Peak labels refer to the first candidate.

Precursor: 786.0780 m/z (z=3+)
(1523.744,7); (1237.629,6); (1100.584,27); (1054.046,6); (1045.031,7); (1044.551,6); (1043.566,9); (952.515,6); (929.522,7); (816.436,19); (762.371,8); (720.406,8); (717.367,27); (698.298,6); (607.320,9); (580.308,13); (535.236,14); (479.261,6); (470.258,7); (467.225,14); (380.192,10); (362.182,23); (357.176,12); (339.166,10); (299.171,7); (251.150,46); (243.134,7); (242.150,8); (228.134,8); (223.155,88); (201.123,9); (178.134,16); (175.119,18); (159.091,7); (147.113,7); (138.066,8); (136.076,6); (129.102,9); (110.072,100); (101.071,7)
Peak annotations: 175.119 = y1 +R, 467.225 = y3 +YE, 580.308 = y4 +L, 717.367 = y5 +H, 816.436 = y6 +V, 929.522 = y7 +I, 1043.566 = y8 +N, 1100.584 = y9 +G, 1523.744 = y13, 762.371 = y13 2+, 251.150 = b2 +HI, 380.192 = b3 +E, 479.261 = b4 +V, 607.320 = b5 +Q, 720.406 = b6 +L, 1045.031 = y18-NH3 2+, 362.182 = b3-H2O, 223.155 = a2, 228.134 = internal VQ, 242.150 = internal QL, 243.134 = internal IE, 339.166 = internal EVQ-H2O, 357.176 = internal EVQ, 470.258 = internal IEVQ, 101.071 = imm Q, 110.072 = imm H, 136.076 = imm Y
Peptide: HIEVQLLGDNHGNIVHLYER
Assignment confidence: 0.99
Molecular formula: C104H162N32O31
Calculated monoisotopic mass: 2355.2084 Da
Intensity explained: 83%
Cleavages seen: 14 of 19
Observed mass: 2355.212 Da
Residues the ladder does not order: H1-I2, G8-H11, Y18-E19

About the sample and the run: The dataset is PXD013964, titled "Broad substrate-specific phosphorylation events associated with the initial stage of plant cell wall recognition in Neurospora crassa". Sample source (organism): Neurospora crassa. Recorded for this sample: strain: FGSC 2489; genotype: wild type; medium: Vogel's salts, pre-grown on 2% sucrose; treatment: glucomannodextrins; dose: 2 mM; time: 2 minute. Proteins were proteolysed with trypsin. Mass spectrometer: Q Exactive.